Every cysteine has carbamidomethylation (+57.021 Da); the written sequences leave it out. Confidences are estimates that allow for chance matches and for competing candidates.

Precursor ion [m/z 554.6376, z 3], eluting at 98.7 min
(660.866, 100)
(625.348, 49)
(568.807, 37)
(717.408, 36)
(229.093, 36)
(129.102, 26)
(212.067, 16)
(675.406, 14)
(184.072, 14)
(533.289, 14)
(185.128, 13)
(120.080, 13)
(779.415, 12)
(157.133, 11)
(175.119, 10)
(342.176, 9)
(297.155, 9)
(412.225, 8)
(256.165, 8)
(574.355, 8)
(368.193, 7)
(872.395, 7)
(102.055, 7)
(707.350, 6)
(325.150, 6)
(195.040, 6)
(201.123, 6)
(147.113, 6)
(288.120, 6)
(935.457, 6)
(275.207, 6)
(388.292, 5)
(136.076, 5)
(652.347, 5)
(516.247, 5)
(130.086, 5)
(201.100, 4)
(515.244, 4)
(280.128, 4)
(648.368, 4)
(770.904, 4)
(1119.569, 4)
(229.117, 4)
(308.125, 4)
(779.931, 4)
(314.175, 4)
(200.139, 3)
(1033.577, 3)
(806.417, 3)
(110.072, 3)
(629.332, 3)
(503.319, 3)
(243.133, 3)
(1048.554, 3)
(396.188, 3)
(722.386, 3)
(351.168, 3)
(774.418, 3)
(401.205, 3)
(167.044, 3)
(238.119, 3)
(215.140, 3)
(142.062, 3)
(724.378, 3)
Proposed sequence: NNIALALEVTYRER
Probability correct: 99%
Chemical formula: C72H120N22O23 | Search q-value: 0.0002 | Species: Mus musculus
Interpreted peaks:
(660.866, 100) <y11++>
(625.348, 49) <y10++>
(568.807, 37) <y9++>
(717.408, 36) <y12++>
(229.093, 36) <b2+>
(129.102, 26) <?>
(212.067, 16) <b2-NH3+>
(675.406, 14) <?>
(184.072, 14) <?>
(533.289, 14) <y8++>
(185.128, 13) <internal IA>
(120.080, 13) <?>
(779.415, 12) <?>
(157.133, 11) <internal IA-CO>
(175.119, 10) <y1+>
(342.176, 9) <b3+>
(297.155, 9) <?>
(412.225, 8) <y6++>
(256.165, 8) <internal ALA>
(574.355, 8) <?>
(368.193, 7) <?>
(872.395, 7) <?>
(102.055, 7) <imm. E>
(707.350, 6) <y5-NH3+>
(325.150, 6) <b3-NH3+>
(195.040, 6) <?>
(201.123, 6) <internal VT>
(147.113, 6) <?>
(288.120, 6) <?>
(935.457, 6) <y7-NH3+>
(275.207, 6) <?>
(388.292, 5) <?>
(136.076, 5) <imm. Y>
(652.347, 5) <y11-NH3++>
(516.247, 5) <?>
(130.086, 5) <?>
(201.100, 4) <a2+>
(515.244, 4) <?>
(280.128, 4) <?>
(648.368, 4) <?>
(770.904, 4) <?>
(1119.569, 4) <y9-NH3+>
(229.117, 4) <internal EV>
(308.125, 4) <?>
(779.931, 4) <?>
(314.175, 4) <?>
(200.139, 3) <?>
(1033.577, 3) <?>
(806.417, 3) <y6-NH3+>
(110.072, 3) <?>
(629.332, 3) <?>
(503.319, 3) <?>
(243.133, 3) <internal LE>
(1048.554, 3) <?>
(396.188, 3) <b4-NH3+>
(722.386, 3) <?>
(351.168, 3) <?>
(774.418, 3) <?>
(401.205, 3) <?>
(167.044, 3) <?>
(238.119, 3) <?>
(215.140, 3) <internal LE-CO>
(142.062, 3) <?>
(724.378, 3) <y5+>

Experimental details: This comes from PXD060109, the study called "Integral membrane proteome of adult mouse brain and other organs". Sample source (organism): Mus musculus. The sample: genotype: wild type; material: forebrain; extract: integral membrane fraction (carbonate-extracted); time: adult. Cleavage enzyme: trypsin.